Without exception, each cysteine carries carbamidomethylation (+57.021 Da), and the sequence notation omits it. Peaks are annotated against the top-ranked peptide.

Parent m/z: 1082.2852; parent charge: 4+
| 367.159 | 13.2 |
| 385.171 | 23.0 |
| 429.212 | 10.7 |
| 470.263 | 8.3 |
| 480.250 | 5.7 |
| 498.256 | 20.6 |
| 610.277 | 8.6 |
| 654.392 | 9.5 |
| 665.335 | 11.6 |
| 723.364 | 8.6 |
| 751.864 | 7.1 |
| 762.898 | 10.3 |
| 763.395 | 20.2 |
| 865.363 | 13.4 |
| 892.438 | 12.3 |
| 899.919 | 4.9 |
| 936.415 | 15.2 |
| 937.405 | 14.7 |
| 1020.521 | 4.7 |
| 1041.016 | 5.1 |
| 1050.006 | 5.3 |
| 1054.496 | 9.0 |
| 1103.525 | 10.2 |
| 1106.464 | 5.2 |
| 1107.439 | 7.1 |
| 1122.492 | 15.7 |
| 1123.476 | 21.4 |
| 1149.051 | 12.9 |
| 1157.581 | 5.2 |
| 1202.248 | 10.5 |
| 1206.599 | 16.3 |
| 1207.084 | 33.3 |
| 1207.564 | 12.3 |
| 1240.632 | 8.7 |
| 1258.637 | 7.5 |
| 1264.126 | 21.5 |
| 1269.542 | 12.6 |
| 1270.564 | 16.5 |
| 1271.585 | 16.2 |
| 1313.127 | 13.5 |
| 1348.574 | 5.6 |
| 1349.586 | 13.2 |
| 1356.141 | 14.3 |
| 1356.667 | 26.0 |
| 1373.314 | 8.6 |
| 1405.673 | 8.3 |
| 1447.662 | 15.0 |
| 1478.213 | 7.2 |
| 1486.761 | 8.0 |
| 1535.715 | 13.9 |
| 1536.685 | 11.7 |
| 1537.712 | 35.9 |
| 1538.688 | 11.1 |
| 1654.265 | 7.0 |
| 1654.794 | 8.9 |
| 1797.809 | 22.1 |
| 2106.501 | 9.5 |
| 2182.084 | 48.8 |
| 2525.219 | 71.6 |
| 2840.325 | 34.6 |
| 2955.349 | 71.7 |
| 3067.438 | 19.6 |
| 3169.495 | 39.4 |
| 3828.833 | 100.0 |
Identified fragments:
m/z 665.34: y6
m/z 762.90: y13^2
m/z 1041.02: y18^2
m/z 2182.08: y19
m/z 1149.05: y20^2
m/z 1206.60: y21^2
m/z 2525.22: y22
m/z 1356.14: y24^2
m/z 2840.33: y25
m/z 2955.35: y26
m/z 1478.21: y26^2
m/z 3169.50: y28
m/z 3828.83: y34
m/z 498.26: b5
m/z 723.36: b7
m/z 1020.52: b10
m/z 1157.58: b11
m/z 1258.64: b12
m/z 1486.76: b14
m/z 480.25: b5-18
m/z 1240.63: b12-18
m/z 892.44: b17-18^2
m/z 385.17: int. PEGT
m/z 610.28: int. PEGTPQ
Call: IPEGTPQPTVHTIDESVLDDTQELADRYEQALVNSFAAR (prob. 90%)
Modifications: none | Formula: C187H293N51O67 | Share of listed intensity explained: 51% | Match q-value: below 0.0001 | Organism: Sordaria macrospora | Observed mass: 4325.112 Da | Stretches of unproven order: I1-T5, P6-Q7, P8-V10, S16-V17, Q22-D26, R27-V33, N34-R39

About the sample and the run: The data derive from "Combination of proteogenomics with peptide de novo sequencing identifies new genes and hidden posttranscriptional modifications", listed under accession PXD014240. The sample under study is from Sordaria macrospora. Sample details: strain: R19027 (wild type); genotype: wild type; genome: PRJNA391581; material: mycelium; time: 7 days; medium: BMM liquid medium; method: trypsin digestion, pH 8. The protease used was trypsin.